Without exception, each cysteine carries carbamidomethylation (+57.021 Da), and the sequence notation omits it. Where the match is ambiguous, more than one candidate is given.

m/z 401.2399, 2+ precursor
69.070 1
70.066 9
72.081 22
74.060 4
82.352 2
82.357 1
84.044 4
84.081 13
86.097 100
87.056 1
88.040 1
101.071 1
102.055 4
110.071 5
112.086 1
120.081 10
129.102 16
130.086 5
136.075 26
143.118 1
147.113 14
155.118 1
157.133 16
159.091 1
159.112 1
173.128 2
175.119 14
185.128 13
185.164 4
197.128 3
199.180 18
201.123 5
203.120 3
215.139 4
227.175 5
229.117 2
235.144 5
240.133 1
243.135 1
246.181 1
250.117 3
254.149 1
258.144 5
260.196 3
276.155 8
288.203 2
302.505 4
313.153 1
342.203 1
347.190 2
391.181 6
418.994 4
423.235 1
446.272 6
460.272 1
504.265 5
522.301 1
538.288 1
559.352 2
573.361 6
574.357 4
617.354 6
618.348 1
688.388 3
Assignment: LALLDEK [99%]
Calculated mass: 800.4644 Da
Intensity explained: 60%
Bond coverage: 6 of 6
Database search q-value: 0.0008
Stretches of unproven order: none
Fragment ions: 147.113 (y1); 276.155 (y2); 391.181 (y3); 504.265 (y4); 617.354 (y5); 688.388 (y6); 185.128 (b2); 129.102 (y1-H2O); 130.086 (y1-NH3); 258.144 (y2-H2O); 157.133 (a2); 199.180 (internal-LL-CO); 201.123 (internal-LD-CO); 227.175 (internal-LL); 229.117 (internal-LD); 342.203 (internal-LLD); 84.044 (Imm-E-H2O); 84.081 (Imm-K-NH3); 86.097 (Imm-L/I); 88.040 (Imm-D); 102.055 (Imm-E)

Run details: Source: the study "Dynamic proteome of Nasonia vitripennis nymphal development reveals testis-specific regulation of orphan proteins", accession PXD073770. The sample was sourced from Nasonia vitripennis. The sample was digested using trypsin. Instrument for these spectra: Q Exactive HF.